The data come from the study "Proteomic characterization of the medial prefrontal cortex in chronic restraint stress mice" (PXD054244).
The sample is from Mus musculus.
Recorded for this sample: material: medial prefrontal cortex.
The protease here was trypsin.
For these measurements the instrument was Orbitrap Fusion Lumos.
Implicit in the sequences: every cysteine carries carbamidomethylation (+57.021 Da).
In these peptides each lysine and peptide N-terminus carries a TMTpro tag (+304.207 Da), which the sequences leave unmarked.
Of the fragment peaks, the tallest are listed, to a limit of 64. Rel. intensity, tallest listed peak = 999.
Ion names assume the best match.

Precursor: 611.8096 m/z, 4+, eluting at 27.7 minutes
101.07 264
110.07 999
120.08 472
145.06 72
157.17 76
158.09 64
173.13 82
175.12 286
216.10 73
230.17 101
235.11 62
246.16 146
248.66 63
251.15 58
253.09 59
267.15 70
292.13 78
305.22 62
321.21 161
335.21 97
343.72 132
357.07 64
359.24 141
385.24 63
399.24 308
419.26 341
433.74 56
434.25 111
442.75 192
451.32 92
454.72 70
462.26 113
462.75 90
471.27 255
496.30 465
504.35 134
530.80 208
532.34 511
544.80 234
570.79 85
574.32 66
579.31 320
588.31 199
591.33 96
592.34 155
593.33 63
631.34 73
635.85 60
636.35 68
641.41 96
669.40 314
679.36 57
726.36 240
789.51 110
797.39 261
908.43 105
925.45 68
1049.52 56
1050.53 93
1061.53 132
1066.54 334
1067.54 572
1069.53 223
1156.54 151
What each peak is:
y(1) +R	175.12
y(2) +A	246.16
y(3) +I	359.24
y(4) +H	496.30
y(4)^2	248.66
y(6) +DD	726.36
y(7) +A	797.39
y(8) +Q	925.45
y(11) +SGS	1156.54
b(1) +N	419.26
b(2) +L	532.34
b(3) +H	669.40
b(3)^2	335.21
b(4)^2 +Q	399.24
b(5)^2 +S	442.75
b(6)^2 +G	471.27
b(7)^2 +F	544.80
b(8)^2 +S	588.31
y(1)-NH3	158.09
y(8)-NH3	908.43
y(8)-NH3^2	454.72
b(5)-H2O^2	433.74
b(6)-H2O^2	462.26
b(6)-NH3^2	462.75
b(8)-H2O^2	579.31
b(9)-H2O^2	635.85
b(9)-NH3^2	636.35
b(10)-H2O^2	679.36
a(2)	504.35
a(3)	641.41
internal SG	145.06
internal QS	216.10
internal FS	235.11
internal LH	251.15
internal DH	253.09
internal SGF	292.13
Q immonium	101.07
H immonium	110.07
F immonium	120.08
tag ion	305.22
Shortlist:
  NLHQSGFSLSGSQADDHIAR (confidence 90%)
Molecular formula: C97[13C]7H163N31[15N]2O35; Monoisotopic mass: 2443.2165 Da; Error: -2.9 ppm; Bonds covered: 16 of 19; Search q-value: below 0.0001; Source protein: Dihydropyrimidinase-related protein 4 (Dpysl4, O35098); Neutral mass: 2443.209 Da